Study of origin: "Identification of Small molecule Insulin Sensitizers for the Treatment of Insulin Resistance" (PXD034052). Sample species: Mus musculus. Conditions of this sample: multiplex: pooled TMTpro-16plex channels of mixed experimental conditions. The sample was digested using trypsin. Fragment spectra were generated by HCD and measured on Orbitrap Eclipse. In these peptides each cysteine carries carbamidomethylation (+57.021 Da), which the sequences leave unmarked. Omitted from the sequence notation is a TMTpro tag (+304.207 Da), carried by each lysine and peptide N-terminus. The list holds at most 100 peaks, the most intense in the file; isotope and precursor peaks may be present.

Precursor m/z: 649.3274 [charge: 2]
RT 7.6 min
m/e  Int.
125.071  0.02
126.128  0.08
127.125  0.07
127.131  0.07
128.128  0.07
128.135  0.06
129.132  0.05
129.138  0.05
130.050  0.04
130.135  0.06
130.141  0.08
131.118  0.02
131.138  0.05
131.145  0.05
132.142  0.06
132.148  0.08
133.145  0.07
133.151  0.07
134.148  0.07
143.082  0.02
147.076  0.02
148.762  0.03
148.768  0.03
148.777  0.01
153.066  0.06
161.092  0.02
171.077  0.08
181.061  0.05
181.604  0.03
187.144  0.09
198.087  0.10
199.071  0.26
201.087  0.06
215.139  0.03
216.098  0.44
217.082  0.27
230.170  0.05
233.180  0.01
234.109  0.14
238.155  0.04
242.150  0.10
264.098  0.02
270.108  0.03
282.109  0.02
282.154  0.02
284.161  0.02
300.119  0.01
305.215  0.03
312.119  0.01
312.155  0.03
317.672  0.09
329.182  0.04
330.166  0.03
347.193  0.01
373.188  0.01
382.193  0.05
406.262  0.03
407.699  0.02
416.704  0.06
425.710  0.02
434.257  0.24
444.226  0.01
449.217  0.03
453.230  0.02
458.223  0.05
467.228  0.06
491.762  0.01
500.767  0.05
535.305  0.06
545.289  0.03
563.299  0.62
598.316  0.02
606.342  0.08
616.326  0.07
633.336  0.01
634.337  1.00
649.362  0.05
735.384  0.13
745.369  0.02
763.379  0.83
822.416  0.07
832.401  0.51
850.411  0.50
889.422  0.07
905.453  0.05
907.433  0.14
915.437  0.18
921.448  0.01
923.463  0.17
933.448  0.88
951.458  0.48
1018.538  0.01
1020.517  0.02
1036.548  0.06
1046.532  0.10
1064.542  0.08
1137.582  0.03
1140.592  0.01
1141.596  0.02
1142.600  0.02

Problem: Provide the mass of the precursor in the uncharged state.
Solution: The value is 1296.640 Da, the product of (m/z − 1.00728) and 2.

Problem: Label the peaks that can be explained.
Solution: y2 (234.11), y3 (347.19), b1 (434.26), b2 (563.30), b3 (634.34), b4 (763.38), b5 (850.41), b6 (951.46), b7 (1064.54), y2-H2O (216.10), y2-NH3 (217.08), y3-H2O (329.18), y3-NH3 (330.17), b2-H2O (545.29), b3-H2O (616.33), b4-H2O (745.37), b5-H2O (832.40), b6-H2O (933.45), b7-H2O (1046.53), a1 (406.26), a2 (535.31), a3 (606.34), a4 (735.38), a5 (822.42), a6 (923.46), a7 (1036.55), internal-TL-CO (187.14), internal-EA (201.09), internal-TL (215.14), internal-LQ (242.15), intact tag (305.22), tag reporter (126.13), tag reporter (127.13), tag reporter (127.13), tag reporter (128.13), tag reporter (128.14), tag reporter (129.13), tag reporter (129.14), tag reporter (130.14), tag reporter (130.14), tag reporter (131.14), tag reporter (131.15), tag reporter (132.14), tag reporter (132.15), tag reporter (133.15), tag reporter (133.15), tag reporter (134.15)

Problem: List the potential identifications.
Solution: EEAESTLQS [very high]

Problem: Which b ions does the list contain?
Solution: b1, b2, b3, b4, b5, b6 and b7.

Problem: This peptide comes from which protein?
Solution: Vimentin (Vim, P20152), residues 197 to 205.

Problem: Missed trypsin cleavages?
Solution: No.